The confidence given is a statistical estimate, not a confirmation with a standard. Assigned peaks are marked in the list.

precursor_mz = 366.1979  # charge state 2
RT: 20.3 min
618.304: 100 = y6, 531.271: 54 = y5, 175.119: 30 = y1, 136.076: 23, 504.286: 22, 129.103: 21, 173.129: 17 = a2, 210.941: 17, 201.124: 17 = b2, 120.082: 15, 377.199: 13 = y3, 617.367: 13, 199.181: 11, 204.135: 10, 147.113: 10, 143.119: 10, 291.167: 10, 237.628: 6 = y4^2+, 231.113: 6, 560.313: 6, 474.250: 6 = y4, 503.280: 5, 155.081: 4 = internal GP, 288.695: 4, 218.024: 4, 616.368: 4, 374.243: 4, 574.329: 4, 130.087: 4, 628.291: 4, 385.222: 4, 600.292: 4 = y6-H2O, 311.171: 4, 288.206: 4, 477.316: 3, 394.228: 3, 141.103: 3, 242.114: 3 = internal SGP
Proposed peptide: ISGPAMR
Confidence: 0.99
Chemical formula: C30H54N10O9S
Precursor mass error: +2.3 ppm
Bonds covered: 5 of 6
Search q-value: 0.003
Species: Brucella abortus

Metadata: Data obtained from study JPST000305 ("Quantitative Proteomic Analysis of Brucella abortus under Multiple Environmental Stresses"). The sample under study is from Brucella abortus. Recorded for this sample: strain: 104-M; material: cells. Protease: trypsin. The instrument used was Q Exactive.